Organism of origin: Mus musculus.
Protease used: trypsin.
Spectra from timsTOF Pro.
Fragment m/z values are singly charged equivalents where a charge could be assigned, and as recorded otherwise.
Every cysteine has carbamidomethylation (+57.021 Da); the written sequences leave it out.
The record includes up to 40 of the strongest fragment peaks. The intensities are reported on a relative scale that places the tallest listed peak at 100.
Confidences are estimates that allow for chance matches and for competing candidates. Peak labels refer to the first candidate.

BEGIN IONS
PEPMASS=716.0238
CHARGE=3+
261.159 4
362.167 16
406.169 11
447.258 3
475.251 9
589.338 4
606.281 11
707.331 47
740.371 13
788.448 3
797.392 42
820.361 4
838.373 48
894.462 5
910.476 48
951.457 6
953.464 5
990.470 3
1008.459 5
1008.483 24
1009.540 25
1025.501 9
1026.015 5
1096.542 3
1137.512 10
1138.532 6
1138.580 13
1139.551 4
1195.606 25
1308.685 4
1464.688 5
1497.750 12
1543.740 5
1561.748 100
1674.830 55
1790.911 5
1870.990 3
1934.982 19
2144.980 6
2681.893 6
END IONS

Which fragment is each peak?
y_7 838.37, b_8 910.48, y_6 707.33, b_7 797.39, b_11 1195.61, b_9 1009.54, y_9 1008.48, b_6 740.37, b_10 1138.58, y_3 406.17, y_5 606.28, y_10 1137.51, y_8 951.46, b_12 1308.69, y_7-H2O 820.36, y_9-H2O 990.47

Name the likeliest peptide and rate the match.
VIHENFGIVEGLMTTVHSY
ID confidence: secure, 99%

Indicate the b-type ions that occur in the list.
b6, b7, b8, b9, b10, b11 and b12.

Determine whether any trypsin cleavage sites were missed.
Zero missed sites.

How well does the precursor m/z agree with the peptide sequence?
The error is -3.2 ppm relative to the theoretical m/z of 716.0261.